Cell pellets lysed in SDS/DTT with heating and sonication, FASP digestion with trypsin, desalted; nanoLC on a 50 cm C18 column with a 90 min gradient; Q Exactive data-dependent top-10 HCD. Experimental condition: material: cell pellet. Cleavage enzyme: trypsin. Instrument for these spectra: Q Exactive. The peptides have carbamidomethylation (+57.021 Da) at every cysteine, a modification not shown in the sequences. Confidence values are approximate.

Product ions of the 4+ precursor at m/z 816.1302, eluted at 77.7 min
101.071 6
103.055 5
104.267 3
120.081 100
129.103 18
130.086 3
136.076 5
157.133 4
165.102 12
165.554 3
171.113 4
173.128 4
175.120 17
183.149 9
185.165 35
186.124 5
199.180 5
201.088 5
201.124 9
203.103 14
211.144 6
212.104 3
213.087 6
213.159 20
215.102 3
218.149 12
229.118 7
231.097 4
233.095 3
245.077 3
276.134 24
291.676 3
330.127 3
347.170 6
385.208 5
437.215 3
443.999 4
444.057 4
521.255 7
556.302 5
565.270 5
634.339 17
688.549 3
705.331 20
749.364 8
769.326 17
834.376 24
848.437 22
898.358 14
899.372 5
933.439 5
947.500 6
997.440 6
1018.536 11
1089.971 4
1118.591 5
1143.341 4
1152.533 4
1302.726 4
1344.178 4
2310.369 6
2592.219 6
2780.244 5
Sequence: VGKDGVIDVDEAQTMETVTEFVEGM[+15.9949]QFDR
Match confidence: 0.90
Monoisotopic mass: 3260.4853 Da | Precursor mass error: +2.0 ppm | Explained intensity: 37% | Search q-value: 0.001 | From protein: Chaperonin GroEL (groL, A0A0B7GQ81) | Precursor neutral mass: 3260.492 Da | Stretches of unproven order: V1-V6, I7-F21, G24-M25, F27-D28
Fragment assignments: immonium Q 101.071; immonium F 120.081; a(2) 129.103; y(1) 175.120; int DVD 330.127; int DGVI 385.208; y(3) 437.215; b(6) 556.302; y(4) 565.270; y(6)-CH4SO 705.331; y(6) 769.326; y(7) 898.358; y(8)-CH4SO 933.439; y(8) 997.440